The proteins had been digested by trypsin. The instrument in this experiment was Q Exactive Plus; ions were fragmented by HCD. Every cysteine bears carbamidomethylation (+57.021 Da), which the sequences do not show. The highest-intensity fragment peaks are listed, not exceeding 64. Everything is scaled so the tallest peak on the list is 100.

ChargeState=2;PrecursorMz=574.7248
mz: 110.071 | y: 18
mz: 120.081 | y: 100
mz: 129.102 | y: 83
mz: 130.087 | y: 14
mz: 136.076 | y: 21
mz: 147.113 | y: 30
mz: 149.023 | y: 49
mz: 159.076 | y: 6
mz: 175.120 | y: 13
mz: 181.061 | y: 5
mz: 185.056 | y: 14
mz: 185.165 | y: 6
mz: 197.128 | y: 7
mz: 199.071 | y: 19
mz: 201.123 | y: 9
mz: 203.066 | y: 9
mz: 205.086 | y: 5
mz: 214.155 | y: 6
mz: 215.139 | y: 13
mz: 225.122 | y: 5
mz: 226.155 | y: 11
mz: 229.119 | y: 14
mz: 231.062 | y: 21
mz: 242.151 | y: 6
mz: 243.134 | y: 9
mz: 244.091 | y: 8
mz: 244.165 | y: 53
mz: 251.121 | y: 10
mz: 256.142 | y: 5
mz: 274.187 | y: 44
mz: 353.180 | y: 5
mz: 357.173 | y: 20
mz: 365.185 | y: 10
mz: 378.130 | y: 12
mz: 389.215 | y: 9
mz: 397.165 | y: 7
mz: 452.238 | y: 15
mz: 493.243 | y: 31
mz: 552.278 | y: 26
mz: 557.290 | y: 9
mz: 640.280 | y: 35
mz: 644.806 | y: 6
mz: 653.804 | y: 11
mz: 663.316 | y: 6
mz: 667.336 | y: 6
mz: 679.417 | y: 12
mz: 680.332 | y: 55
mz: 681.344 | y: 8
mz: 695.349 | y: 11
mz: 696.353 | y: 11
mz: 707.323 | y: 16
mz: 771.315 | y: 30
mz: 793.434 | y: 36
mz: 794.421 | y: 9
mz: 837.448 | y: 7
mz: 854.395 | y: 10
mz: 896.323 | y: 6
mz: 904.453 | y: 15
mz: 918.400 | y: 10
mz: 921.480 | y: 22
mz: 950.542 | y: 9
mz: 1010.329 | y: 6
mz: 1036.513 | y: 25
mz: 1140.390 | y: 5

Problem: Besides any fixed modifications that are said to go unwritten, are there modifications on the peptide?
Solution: Yes, list oxidation on M5.

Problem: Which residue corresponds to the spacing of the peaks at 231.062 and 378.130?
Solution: Taking the difference yields 147.068, in agreement with phenylalanine (F), residue mass 147.068.

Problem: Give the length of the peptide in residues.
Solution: Residues: 10.

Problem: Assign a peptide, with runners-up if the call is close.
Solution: DDFMM(ox)GASMK (confidence 98%)

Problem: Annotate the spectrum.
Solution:
- 120.081: immonium F
- 129.102: y1-H2O
- 130.087: y1-NH3
- 147.113: y1
- 203.066: a2
- 231.062: b2
- 365.185: y3
- 378.130: b3
- 493.243: y5
- 640.280: y6
- 707.323: y7-CH4SO
- 771.315: y7
- 854.395: y8-CH4SO

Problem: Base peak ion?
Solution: For m/z 120.081, the assignment is immonium F: the immonium ion of phenylalanine.